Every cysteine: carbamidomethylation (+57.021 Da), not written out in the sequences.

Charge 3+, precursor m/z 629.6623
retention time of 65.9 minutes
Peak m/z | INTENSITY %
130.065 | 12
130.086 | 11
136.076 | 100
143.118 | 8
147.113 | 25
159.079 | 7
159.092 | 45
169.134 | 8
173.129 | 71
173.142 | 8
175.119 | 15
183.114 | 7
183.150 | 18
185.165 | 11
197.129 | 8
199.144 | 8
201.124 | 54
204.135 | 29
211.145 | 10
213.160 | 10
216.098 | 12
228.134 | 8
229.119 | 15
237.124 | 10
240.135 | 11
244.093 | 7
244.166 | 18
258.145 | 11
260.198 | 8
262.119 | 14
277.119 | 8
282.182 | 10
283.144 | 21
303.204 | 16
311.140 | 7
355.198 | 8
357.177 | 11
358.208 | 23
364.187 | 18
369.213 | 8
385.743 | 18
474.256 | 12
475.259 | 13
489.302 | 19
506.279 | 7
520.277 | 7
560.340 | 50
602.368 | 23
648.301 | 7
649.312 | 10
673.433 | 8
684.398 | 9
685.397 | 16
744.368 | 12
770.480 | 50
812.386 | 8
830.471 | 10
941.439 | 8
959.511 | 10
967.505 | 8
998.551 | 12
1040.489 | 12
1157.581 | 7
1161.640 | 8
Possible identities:
1. SLYFNTYGGNPLASVVGK, probability 99%
Modifications: none
Formula: C87H131N21O26
Precursor error: +4.1 ppm
Bond coverage: 11 of 17
Stretches of unproven order: S1-L2, F4-T6, G8-N10, S14-V15
Labelled peaks: 136.076 immonium Y; 173.129 a2; 201.124 b2; 770.480 y8; 560.340 y6; 204.135 y2; 147.113 y1; 283.144 int. YF-CO; 489.302 y5; 385.743 y8++; 183.150 int. PL-CO; 364.187 b3; 303.204 y3; 262.119 int. FN; 998.551 y11; 216.098 int. NT; 240.135 int. ASV-H2O; 130.086 y1-NH3; 258.145 int. ASV; 282.182 int. PLA; 211.145 int. PL; 673.433 y7; 199.144 int. VV; 369.213 int. PLAS; 1161.640 y12; 311.140 int. YF; 183.114 b2-H2O

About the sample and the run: Protease for the digest: trypsin. Note that fragmentation was by HCD.